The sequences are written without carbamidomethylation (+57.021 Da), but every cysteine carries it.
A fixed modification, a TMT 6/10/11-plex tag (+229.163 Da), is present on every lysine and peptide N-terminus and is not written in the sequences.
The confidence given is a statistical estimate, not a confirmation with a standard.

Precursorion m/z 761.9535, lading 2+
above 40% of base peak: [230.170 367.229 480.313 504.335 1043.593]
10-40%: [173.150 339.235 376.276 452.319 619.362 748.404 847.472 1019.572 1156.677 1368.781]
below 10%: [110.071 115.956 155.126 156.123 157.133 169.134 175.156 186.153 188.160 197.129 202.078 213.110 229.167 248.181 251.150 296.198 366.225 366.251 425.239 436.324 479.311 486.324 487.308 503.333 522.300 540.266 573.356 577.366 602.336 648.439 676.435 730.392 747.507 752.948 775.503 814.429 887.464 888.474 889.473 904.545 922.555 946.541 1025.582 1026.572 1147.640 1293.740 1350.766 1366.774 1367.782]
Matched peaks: [(110.071, "H immonium"), (169.134, "int PV-CO"), (197.129, "int PV"), (230.170, "whole tag"), (296.198, "int PVV"), (339.235, "a1"), (367.229, "b1"), (376.276, "y1"), (425.239, "int PVVE"), (452.319, "a2"), (480.313, "b2"), (486.324, "y2-H2O"), (487.308, "y2-NH3"), (504.335, "y2"), (522.300, "y7^2"), (540.266, "int PVVEN(deam)"), (577.366, "b3"), (602.336, "y3-NH3"), (619.362, "y3"), (648.439, "a4"), (676.435, "b4"), (730.392, "y4-H2O"), (747.507, "a5"), (748.404, "y4"), (752.948, "p-H2O^2"), (775.503, "b5"), (847.472, "y5"), (904.545, "b6"), (946.541, "y6"), (1019.572, "b7"), (1025.582, "y7-H2O"), (1026.572, "y7-NH3"), (1043.593, "y7"), (1147.640, "b8"), (1156.677, "y8")]
Peptide call: HIPVVEN(deam)QK
Certainty: 0.99
Other candidates: -
Calculated mass: 1521.8921 Da; Stretches of unproven order: none

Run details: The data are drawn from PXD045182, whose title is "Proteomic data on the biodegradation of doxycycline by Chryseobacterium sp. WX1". This one is from Chryseobacterium sp. P567. The sample: strain: WX1; material: cells; time: 24 h; medium: doxycycline degradation medium. Enzyme: trypsin. Acquisition details: instrument Orbitrap Exploris 480, fragmentation HCD.